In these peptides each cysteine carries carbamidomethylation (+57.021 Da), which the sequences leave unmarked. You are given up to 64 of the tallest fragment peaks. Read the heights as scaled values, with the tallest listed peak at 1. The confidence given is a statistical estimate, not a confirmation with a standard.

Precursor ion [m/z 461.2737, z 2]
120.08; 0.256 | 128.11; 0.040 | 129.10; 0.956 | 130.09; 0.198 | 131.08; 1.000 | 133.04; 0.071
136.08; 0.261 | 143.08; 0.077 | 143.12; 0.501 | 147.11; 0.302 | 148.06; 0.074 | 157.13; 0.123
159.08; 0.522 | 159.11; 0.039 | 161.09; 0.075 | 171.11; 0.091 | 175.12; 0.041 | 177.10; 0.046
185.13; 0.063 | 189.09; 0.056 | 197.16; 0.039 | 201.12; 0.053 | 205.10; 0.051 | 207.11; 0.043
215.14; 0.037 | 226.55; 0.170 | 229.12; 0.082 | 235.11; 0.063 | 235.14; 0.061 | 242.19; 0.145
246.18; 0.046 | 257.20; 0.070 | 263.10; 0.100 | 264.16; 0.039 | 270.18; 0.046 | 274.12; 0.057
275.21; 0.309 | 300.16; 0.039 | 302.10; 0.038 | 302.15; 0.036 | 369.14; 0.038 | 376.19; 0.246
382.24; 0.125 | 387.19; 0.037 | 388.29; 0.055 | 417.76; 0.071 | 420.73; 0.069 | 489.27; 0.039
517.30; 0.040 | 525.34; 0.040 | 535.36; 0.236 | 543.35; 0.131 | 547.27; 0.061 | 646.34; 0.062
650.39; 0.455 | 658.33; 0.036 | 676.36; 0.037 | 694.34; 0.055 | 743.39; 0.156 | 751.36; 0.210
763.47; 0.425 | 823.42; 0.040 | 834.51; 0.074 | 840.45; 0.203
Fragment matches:
147.11	y1 +K
275.21	y2 +K
388.29	y3 +I
535.36	y4 +F
650.39	y5 +D
763.47	y6 +L
382.24	y6^2
834.51	y7 +A
417.76	y7^2
159.08	b2 +SA
387.19	b4 +LD
129.10	y1-18
130.09	y1-17
257.20	y2-18
131.08	a2
157.13	int. AL-28
185.13	int. AL
201.12	int. LD-28
229.12	int. LD
242.19	int. IK
263.10	int. DF
300.16	int. ALD
376.19	int. LDF
489.27	int. LDFI
120.08	imm. F
Potential peptides:
1. SALDFIKK: very high
Modified residues: none; Precursor mass error: -0.3 ppm; Bond coverage: 7 of 7; Measured neutral mass: 920.533 Da
Probable co-eluting peptide: STLKLPPEEQLK, 3+, precursor 461.60. Ions: b2 189.09, y4 517.30, b5 543.35, y5 646.34, y6 743.39, y7 840.45

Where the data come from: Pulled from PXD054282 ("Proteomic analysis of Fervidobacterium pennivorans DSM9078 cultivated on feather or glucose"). The sample analysed here came from Fervidobacterium pennivorans DSM 9078. Recorded for this sample: strain: DSM 9078; genome: CP003260. Proteins were cut into peptides with trypsin. Spectra from Orbitrap Exploris 480.